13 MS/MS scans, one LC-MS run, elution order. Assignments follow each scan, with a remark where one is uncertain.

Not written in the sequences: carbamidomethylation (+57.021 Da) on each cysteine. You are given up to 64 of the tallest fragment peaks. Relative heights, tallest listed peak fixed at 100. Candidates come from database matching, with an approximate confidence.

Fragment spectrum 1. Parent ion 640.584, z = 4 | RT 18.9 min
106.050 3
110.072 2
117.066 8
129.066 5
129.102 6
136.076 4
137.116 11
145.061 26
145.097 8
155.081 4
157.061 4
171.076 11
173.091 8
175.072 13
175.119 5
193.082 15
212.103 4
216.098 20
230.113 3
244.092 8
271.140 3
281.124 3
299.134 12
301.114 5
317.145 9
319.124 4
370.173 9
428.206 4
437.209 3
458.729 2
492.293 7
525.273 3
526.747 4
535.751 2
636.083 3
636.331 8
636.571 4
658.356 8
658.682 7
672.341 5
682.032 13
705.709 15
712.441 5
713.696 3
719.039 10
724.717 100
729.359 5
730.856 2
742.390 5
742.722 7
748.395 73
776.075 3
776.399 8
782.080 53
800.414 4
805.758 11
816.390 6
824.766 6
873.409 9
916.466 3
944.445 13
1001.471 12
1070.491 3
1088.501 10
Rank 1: SGATAGAAGGRGKGAYQDRDKPAQIR (strong, 90%)
Share of listed intensity explained: 67% | Bonds covered: 11 of 25 | Protein's organism: Homo sapiens
Annotation:
mz,ion
175.119,y1
712.441,y6
492.293,y8++
658.356,y18+++
682.032,y19+++
705.709,y20+++
724.717,y21+++
748.395,y22+++
782.080,y23+++
805.758,y24+++
824.766,y25+++
145.061,b2
216.098,b3
317.145,b4
299.134,b4-H2O
370.173,b5-H2O
117.066,a2
636.083,p-H2O++++
636.331,p-NH3++++
129.066,int(GA)
145.097,int(AT-CO)
155.081,int(AT-H2O)
173.091,int(AT)
212.103,int(GAT-H2O)
230.113,int(GAT)
244.092,int(QD)
271.140,int(AGAA)
136.076,immonium Y

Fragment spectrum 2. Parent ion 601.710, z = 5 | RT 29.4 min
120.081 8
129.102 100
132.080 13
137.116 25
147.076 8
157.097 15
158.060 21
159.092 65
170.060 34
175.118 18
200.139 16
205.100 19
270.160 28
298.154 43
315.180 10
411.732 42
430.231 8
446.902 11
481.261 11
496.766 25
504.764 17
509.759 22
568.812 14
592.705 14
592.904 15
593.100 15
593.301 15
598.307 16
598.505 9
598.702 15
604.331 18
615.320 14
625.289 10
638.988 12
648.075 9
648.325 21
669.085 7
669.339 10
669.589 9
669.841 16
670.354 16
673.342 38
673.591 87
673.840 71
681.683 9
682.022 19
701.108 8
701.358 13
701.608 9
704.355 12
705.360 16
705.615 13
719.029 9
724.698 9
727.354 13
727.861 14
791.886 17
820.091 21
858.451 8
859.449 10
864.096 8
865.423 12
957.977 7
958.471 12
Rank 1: WKTMSAKEKGKFEDMAKADKARYER (very strong, 99%)
Share of listed intensity explained: 32% | Bonds covered: 13 of 24 | Protein's organism: Homo sapiens
Annotation:
mz,ion
175.118,y1
411.732,y6++
504.764,y8++
568.812,y9++
604.331,y10++
446.902,y11+++
791.886,y13++
865.423,y14++
957.977,y16++
638.988,y16+++
681.683,y17+++
724.698,y18+++
820.091,y21+++
315.180,b2
298.154,b2-NH3
598.307,p-NH3^5
120.081,immonium F
159.092,immonium W
598.505,p-NH3^5 isotope
598.702,p-NH3^5 2nd isotope
682.022,y17+++ isotope
958.471,y16++ isotope

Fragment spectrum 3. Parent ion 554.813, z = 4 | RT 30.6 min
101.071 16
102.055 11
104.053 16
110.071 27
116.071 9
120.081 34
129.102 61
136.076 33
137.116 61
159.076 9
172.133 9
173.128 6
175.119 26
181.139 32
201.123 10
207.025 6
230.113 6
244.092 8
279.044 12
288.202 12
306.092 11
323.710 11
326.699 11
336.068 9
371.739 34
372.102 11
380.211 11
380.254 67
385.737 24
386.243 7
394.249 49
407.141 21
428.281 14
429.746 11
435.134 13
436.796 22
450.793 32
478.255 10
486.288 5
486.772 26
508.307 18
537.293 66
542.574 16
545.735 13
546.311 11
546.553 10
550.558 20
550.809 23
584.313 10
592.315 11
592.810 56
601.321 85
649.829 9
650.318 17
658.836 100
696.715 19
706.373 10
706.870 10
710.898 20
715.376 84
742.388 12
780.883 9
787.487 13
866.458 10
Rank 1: KKRNFILDQTNVSAAAQRR (very strong, 99%)
Share of listed intensity explained: 62% | Bonds covered: 11 of 18 | Protein's organism: Homo sapiens
Annotation:
mz,ion
175.119,y1
201.123,y5+++
380.211,y7++
429.746,y8++
486.772,y9++
537.293,y10++
601.321,y11++
658.836,y12++
715.376,y13++
696.715,y18+++
129.102,b2++
787.487,b6
394.249,b6++
450.793,b7++
508.307,b8++
742.388,y7-NH3
478.255,y9-NH3++
592.315,y11-H2O++
592.810,y11-NH3++
649.829,y12-H2O++
650.318,y12-NH3++
706.373,y13-H2O++
706.870,y13-NH3++
385.737,b6-NH3++
550.558,p-NH3++++
159.076,int(SA)
230.113,int(QT)
244.092,int(DQ)
546.311,int(KRNF)
101.071,immonium Q
120.081,immonium F
550.809,p-NH3++++ isotope

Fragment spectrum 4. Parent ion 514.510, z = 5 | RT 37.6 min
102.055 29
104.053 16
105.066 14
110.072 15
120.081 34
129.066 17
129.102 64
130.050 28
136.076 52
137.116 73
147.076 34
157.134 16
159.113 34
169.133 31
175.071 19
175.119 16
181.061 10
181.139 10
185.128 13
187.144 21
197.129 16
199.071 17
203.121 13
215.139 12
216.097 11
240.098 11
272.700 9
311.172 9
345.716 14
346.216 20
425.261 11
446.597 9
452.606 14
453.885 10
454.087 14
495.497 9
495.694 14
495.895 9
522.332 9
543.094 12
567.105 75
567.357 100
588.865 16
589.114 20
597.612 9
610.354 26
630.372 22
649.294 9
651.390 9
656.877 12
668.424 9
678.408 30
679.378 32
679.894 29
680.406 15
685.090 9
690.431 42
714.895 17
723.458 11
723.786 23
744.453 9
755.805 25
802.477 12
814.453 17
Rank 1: (ac)-SSSPVNVKKLKVSELKEELKKR (strong, 90%)
Share of listed intensity explained: 20% | Bonds covered: 9 of 21 | Protein's organism: Homo sapiens
Annotation:
mz,ion
175.119,y1
272.700,y4++
802.477,y6
522.332,y8++
630.372,y10++
690.431,y17+++
723.458,y18+++
755.805,y19+++
453.885,y19^5
130.050,b1
199.071,b2-H2O
102.055,a1
454.087,y19^5 isotope
723.786,y18+++ isotope

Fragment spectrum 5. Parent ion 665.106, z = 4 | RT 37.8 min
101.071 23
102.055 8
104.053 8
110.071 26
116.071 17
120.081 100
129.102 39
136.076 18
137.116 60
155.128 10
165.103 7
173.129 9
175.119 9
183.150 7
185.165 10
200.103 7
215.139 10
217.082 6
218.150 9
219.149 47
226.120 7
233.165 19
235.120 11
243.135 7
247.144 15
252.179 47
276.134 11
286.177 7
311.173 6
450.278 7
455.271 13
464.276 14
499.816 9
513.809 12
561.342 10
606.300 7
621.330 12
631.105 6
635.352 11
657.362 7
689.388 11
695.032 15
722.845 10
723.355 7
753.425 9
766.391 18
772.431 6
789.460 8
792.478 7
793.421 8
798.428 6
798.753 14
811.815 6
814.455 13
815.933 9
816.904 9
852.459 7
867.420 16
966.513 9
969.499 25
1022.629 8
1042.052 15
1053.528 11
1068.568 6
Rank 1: VFQSLPHENKPLTLSNYQTNKAK (strong, 90%)
Share of listed intensity explained: 40% | Bonds covered: 8 of 22 | Protein's organism: Homo sapiens
Annotation:
mz,ion
218.150,y2
561.342,y5
689.388,y6
852.459,y7
966.513,y8
1053.528,y9
1042.052,y18++
695.032,y18+++
247.144,b2
129.102,y1-H2O
219.149,a2
606.300,int(PHENK)
101.071,immonium Q
102.055,immonium E
110.071,immonium H
120.081,immonium F
136.076,immonium Y

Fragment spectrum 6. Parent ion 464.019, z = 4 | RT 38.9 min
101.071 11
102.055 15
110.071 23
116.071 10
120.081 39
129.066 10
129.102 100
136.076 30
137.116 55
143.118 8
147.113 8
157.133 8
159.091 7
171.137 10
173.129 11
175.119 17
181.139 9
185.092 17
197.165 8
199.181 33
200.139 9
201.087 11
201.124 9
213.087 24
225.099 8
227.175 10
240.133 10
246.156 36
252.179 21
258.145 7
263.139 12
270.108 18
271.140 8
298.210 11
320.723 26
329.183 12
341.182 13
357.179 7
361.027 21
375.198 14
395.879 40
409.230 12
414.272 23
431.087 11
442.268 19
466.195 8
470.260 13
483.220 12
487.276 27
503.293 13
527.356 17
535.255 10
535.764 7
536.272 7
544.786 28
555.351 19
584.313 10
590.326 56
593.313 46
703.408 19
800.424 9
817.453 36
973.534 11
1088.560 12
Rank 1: IIKEALPDGVNISKEAR (very strong, 99%)
Share of listed intensity explained: 47% | Bonds covered: 12 of 16 | Protein's organism: Homo sapiens
Annotation:
mz,ion
175.119,y1
246.156,y2
375.198,y3
503.293,y4
590.326,y5
703.408,y6
817.453,y7
409.230,y7++
973.534,y9
487.276,y9++
1088.560,y10
544.786,y10++
593.313,y11++
395.879,y11+++
227.175,b2
555.351,b5
800.424,y7-NH3
536.272,y10-NH3++
584.313,y11-H2O++
199.181,a2
527.356,a5
270.108,int(PDG)
271.140,int(GVN)
329.183,int(KEA)
442.268,int(IKEA)
483.220,int(PDGVN)
102.055,immonium E

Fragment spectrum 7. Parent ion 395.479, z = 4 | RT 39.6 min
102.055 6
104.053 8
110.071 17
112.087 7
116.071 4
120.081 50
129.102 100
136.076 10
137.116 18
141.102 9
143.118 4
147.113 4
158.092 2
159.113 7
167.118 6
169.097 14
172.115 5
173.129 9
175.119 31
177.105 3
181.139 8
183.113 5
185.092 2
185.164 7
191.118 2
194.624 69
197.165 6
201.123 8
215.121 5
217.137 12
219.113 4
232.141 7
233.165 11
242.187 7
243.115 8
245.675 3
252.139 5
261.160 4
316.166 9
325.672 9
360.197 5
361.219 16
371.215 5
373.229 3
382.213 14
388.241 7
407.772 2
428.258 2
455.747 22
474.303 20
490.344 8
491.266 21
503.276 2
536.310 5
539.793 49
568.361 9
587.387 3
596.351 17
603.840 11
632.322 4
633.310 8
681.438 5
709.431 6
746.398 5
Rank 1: KMLKPAFIFDGRR (very strong, 99%)
Share of listed intensity explained: 53% | Bonds covered: 9 of 12 | Protein's organism: Homo sapiens
Annotation:
mz,ion
175.119,y1
388.241,y3
194.624,y3++
252.139,y4++
325.672,y5++
382.213,y6++
455.747,y7++
491.266,y8++
539.793,y9++
360.197,y9+++
603.840,y10++
373.229,b3
158.092,y1-NH3
371.215,y3-NH3
632.322,y5-H2O
633.310,y5-NH3
746.398,y6-NH3
243.115,b2-NH3
141.102,int(PA-CO)
169.097,int(PA)
191.118,int(AF-CO)
219.113,int(AF)
233.165,int(FI-CO)
242.187,int(LK)
261.160,int(FI)
316.166,int(PAF)
104.053,immonium M
112.087,immonium R-NH3
120.081,immonium F

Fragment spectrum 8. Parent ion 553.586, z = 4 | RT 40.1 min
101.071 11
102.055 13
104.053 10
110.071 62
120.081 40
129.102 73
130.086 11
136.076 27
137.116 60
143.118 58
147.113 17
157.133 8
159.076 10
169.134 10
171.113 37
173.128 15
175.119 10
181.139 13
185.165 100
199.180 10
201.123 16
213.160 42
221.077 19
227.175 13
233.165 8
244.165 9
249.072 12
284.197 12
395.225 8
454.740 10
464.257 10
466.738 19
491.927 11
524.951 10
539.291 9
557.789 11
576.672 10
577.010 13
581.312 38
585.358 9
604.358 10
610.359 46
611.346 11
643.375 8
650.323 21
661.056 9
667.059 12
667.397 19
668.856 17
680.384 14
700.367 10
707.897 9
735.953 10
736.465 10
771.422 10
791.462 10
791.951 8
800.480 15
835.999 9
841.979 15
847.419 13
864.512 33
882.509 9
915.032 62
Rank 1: IVAVTGAEAQKALRKAESLKK (strong, 90%)
Share of listed intensity explained: 40% | Bonds covered: 8 of 20 | Protein's organism: Homo sapiens
Annotation:
mz,ion
147.113,y1
735.953,y13++
800.480,y14++
835.999,y15++
864.512,y16++
576.672,y16+++
915.032,y17++
610.359,y17+++
643.375,y18+++
667.059,y19+++
213.160,b2
284.197,b3
129.102,y1-H2O
130.086,y1-NH3
185.165,a2
101.071,immonium Q
102.055,immonium E
577.010,y16+++ isotope
667.397,y19+++ isotope

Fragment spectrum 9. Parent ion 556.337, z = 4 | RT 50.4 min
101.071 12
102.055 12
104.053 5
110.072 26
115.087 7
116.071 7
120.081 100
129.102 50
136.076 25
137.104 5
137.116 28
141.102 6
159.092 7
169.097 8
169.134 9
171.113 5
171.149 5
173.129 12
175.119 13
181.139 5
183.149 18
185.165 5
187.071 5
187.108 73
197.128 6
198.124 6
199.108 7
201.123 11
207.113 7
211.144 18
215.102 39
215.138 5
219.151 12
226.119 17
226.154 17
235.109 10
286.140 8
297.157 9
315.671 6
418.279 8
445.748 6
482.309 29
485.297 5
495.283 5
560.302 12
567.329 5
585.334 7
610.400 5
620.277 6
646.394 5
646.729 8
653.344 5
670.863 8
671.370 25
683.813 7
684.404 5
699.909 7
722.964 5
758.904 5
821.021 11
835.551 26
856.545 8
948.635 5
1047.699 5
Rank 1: DVAPQAPVHFLVIPKKPIPR (very strong, 99%)
Share of listed intensity explained: 60% | Bonds covered: 11 of 19 | Protein's organism: Homo sapiens
Annotation:
mz,ion
175.119,y1
482.309,y4
610.400,y5
835.551,y7
418.279,y7++
948.635,y8
1047.699,y9
722.964,y12++
821.021,y14++
856.545,y15++
646.394,y17+++
215.102,b2
286.140,b3
187.108,a2
141.102,int(AP-CO)
169.097,int(AP)
169.134,int(PV-CO)
171.113,int(VA)
183.149,int(IP-CO)
197.128,int(PV)
198.124,int(PQ-CO)
211.144,int(IP)
226.119,int(PQ)
226.154,int(PK)
297.157,int(APQ)
101.071,immonium Q
110.072,immonium H
120.081,immonium F
646.729,y17+++ isotope

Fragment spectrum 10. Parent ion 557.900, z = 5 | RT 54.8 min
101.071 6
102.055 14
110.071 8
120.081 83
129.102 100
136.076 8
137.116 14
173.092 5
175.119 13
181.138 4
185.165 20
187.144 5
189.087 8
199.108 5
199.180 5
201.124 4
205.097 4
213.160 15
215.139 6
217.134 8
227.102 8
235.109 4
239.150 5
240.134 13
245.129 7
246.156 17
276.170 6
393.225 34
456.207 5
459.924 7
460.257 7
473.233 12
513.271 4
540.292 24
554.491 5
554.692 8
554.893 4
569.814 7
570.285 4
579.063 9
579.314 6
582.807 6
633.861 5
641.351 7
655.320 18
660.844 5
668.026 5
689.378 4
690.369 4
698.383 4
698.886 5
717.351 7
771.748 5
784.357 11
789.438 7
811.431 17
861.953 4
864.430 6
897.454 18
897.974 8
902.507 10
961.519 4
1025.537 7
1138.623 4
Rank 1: KQSEPFFKATPEEKLKLEDFFAR (very strong, 99%)
Share of listed intensity explained: 62% | Bonds covered: 17 of 22 | Protein's organism: Homo sapiens
Annotation:
mz,ion
175.119,y1
246.156,y2
393.225,y3
540.292,y4
655.320,y5
784.357,y6
897.454,y7
1025.537,y8
513.271,y8++
1138.623,y9
569.814,y9++
633.861,y10++
698.383,y11++
811.431,y13++
861.953,y14++
961.519,y16++
641.351,y16+++
690.369,y17+++
771.748,y19+++
473.233,b4
570.285,b5
717.351,b6
864.430,b7
582.807,b10++
668.026,b17+++
689.378,y11-H2O++
239.150,b2-H2O
240.134,b2-NH3
120.081,b2-H2O++
456.207,b4-NH3
554.491,p-NH3^5
173.092,int(AT)
199.108,int(TP)
217.134,int(PF-CO)
227.102,int(EP)
245.129,int(PF)
276.170,int(FK)
101.071,immonium Q
102.055,immonium E
554.692,p-NH3^5 isotope
554.893,p-NH3^5 2nd isotope
698.886,y11++ isotope

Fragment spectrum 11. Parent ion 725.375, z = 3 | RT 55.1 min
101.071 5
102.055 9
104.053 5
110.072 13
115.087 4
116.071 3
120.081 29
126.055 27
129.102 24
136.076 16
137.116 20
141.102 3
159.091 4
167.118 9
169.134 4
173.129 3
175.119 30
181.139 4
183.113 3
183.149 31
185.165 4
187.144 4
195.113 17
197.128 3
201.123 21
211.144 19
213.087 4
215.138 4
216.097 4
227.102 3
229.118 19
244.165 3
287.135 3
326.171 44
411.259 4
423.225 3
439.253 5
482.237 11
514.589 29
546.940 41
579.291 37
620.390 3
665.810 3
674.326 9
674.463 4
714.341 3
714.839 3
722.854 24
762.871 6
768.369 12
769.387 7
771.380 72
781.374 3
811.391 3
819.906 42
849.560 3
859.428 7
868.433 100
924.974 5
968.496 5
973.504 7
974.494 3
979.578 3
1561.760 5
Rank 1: N(deam)LPLPPPPPPRGGDLMAYDR (strong, 90%)
Share of listed intensity explained: 60% | Bonds covered: 9 of 19 | Protein's organism: Homo sapiens
Annotation:
mz,ion
175.119,y1
768.369,y6
674.326,y12++
722.854,y13++
771.380,y14++
819.906,y15++
868.433,y16++
924.974,y17++
973.504,y18++
229.118,b2
326.171,b3
439.253,b4
665.810,y12-NH3++
714.341,y13-NH3++
762.871,y14-NH3++
811.391,y15-NH3++
859.428,y16-H2O++
201.123,a2
411.259,a4
167.118,int(PP-CO)
183.149,int(LP-CO)
195.113,int(PP)
211.144,int(LP)
104.053,immonium M
136.076,immonium Y
714.839,y13-NH3++ isotope

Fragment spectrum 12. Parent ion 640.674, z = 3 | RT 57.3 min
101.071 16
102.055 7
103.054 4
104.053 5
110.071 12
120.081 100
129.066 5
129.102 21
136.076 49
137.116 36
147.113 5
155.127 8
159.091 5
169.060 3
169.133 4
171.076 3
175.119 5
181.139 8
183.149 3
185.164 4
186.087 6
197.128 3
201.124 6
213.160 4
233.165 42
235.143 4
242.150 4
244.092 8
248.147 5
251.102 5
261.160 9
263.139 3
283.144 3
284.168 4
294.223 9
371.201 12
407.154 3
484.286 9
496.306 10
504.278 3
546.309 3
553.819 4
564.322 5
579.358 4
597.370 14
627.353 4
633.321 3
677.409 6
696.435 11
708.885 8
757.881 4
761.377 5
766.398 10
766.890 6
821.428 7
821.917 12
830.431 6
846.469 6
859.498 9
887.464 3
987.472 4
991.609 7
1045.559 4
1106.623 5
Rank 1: FLQDYFDGNLKRYLK (very strong, 99%)
Share of listed intensity explained: 54% | Bonds covered: 8 of 14 | Protein's organism: Homo sapiens
Annotation:
mz,ion
147.113,y1
579.358,y4
991.609,y8
496.306,y8++
1106.623,y9
553.819,y9++
627.353,y10++
708.885,y11++
766.398,y12++
830.431,y13++
261.160,b2
129.102,y1-H2O
757.881,y12-NH3++
821.428,y13-H2O++
233.165,a2
242.150,int(LQ)
244.092,int(QD)
407.154,int(QDY)
101.071,immonium Q
120.081,immonium F
136.076,immonium Y

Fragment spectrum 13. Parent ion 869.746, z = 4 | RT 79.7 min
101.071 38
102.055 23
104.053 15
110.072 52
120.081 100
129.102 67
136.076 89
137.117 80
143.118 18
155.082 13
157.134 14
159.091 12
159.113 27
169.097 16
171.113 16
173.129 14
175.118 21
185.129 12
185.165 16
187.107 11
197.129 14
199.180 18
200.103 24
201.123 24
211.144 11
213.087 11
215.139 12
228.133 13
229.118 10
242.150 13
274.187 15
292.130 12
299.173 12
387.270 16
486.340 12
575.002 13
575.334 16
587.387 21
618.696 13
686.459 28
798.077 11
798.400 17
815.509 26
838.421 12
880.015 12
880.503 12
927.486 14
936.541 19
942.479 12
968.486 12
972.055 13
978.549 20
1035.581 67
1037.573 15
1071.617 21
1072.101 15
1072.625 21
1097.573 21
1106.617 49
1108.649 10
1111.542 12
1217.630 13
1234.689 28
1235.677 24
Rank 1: AVKKIAIFGATGQTGLTTLAQAVQAGYEVTVLVR as its M+1 isotope (weak, 50%); or AVKKIAIFGATGQTGLTTLAQAVQ(deam)AGYEVTVLVR (very weak, 20%); or AVKKIAIFGATGQTGLTTLAQ(deam)AVQAGYEVTVLVR (very weak, 15%)
Protein's organism: Homo sapiens
Annotation, taking the likeliest candidate:
mz,ion
175.118,y1
274.187,y2
387.270,y3
486.340,y4
587.387,y5
686.459,y6
978.549,y8
1035.581,y9
1106.617,y10
1234.689,y11
171.113,b2
880.015,b18++
936.541,b19++
1071.617,b22++
143.118,a2
157.134,int(IA-CO)
173.129,int(VT-CO)
185.129,int(IA)
197.129,int(LT-H2O)
200.103,int(AQ)
201.123,int(VT)
215.139,int(LT)
228.133,int(VQ)
229.118,int(EV)
292.130,int(AGY)
299.173,int(QAV)
101.071,immonium Q
102.055,immonium E
120.081,immonium F
136.076,immonium Y

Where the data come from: Organism: Homo sapiens. Conditions of this sample: strain: MCF-7; material: cell lysate; method: SILAC, Q Exactive; silac pair: MCF-7 vs MCF-7 control. The proteins were cleaved with trypsin. Fragmentation | HCD.